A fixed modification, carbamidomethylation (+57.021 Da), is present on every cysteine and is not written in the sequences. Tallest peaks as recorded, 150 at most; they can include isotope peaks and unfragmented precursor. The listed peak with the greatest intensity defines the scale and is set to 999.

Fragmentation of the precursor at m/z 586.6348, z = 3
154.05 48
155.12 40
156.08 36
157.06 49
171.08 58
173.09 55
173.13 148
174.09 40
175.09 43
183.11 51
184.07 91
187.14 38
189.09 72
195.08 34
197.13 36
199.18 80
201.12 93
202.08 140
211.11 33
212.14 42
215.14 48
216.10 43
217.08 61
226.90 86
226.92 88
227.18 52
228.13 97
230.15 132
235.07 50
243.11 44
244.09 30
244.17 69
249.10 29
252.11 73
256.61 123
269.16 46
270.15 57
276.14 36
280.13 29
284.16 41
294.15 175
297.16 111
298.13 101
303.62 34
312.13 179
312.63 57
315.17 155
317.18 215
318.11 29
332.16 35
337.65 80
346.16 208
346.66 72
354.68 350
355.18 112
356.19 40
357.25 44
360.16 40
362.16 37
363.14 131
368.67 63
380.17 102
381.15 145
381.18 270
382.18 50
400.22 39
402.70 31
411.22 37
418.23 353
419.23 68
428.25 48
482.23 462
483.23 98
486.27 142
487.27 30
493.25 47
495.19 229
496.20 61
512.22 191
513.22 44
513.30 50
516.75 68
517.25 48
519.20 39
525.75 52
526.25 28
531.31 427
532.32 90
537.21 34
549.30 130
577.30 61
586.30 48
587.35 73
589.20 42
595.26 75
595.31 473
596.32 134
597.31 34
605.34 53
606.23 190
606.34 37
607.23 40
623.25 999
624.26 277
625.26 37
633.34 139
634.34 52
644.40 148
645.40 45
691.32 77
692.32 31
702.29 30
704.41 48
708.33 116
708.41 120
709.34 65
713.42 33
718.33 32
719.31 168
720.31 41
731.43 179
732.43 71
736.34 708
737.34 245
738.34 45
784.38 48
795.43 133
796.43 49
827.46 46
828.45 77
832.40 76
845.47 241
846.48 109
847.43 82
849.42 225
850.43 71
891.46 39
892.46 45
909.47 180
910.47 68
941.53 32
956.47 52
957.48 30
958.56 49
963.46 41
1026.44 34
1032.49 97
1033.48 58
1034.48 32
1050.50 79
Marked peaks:
- 294.15: y2 +M(+15.99)K
- 381.18: y3 +S
- 482.23: y4 +T
- 595.31: y5 +L
- 795.43: y7 +SL
- 909.47: y8 +N
- 244.09: b2 +NE
- 381.15: b3 +H
- 495.19: b4 +N
- 623.25: b5 +Q
- 312.13: b5(2+)
- 736.34: b6 +I
- 368.67: b6(2+)
- 849.42: b7 +L
- 963.46: b8 +N
- 1050.50: b9 +S
- 525.75: b9(2+)
- 230.15: y2-CH4SO
- 276.14: y2-H2O
- 317.18: y3-CH4SO
- 418.23: y4-CH4SO
- 531.31: y5-CH4SO
- 577.30: y5-H2O
- 644.40: y6-CH4SO
- 731.43: y7-CH4SO
- 845.47: y8-CH4SO
- 891.46: y8-H2O
- 958.56: y9-CH4SO
- 363.14: b3-H2O
- 606.23: b5-NH3
- 303.62: b5-NH3(2+)
- 718.33: b6-H2O
- 719.31: b6-NH3
- 360.16: b6-NH3(2+)
- 832.40: b7-NH3
- 1032.49: b9-H2O
- 516.75: b9-H2O(2+)
- 216.10: a2
- 595.26: a5
- 171.08: int. TS-H2O
- 173.13: int. SL-CO
- 174.09: int. NS-CO
- 183.11: int. SL-H2O
- 184.07: int. NS-H2O
- 187.14: int. LT-CO
- 189.09: int. TS
- 197.13: int. LT-H2O
- 199.18: int. IL-CO
- 201.12: int. SL
- 202.08: int. NS
- 215.14: int. LT
- 227.18: int. IL
- 228.13: int. LN
- 235.07: int. SM(+15.99)
- 243.11: int. NQ
- 252.11: int. HN
- 297.16: int. LNS-H2O
- 315.17: int. LNS
- 356.19: int. NQI
- 380.17: int. HNQ
- 428.25: int. ILNS
- 493.25: int. HNQI
- 312.63: b5(2+) M+1
- 382.18: y3 M+1
- 419.23: y4-CH4SO M+1
- 483.23: y4 M+1
- 496.20: b4 M+1
- 517.25: b9-H2O(2+) M+1
- 526.25: b9(2+) M+1
- 532.32: y5-CH4SO M+1
- 596.32: y5 M+1
- 597.31: y5 M+2
- 607.23: b5-NH3 M+1
- 624.26: b5 M+1
- 625.26: b5 M+2
- 645.40: y6-CH4SO M+1
- 720.31: b6-NH3 M+1
- 732.43: y7-CH4SO M+1
- 737.34: b6 M+1
- 738.34: b6 M+2
- 796.43: y7 M+1
- 846.48: y8-CH4SO M+1
- 850.43: b7 M+1
- 910.47: y8 M+1
Peptide: NEHNQILNSLLTSM(+15.99)K (secure, 99%)
Mods: oxidation on M14 | Formula: C73H124N22O26S | Mass error: +2.7 ppm | Explained intensity: 71% | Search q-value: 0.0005 | Residues the ladder does not order: N1-E2, M14-K15

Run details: The sample comes from Doryteuthis pealeii. The sample was digested using trypsin. MS/MS on Orbitrap Exploris 480, fragmentation by HCD.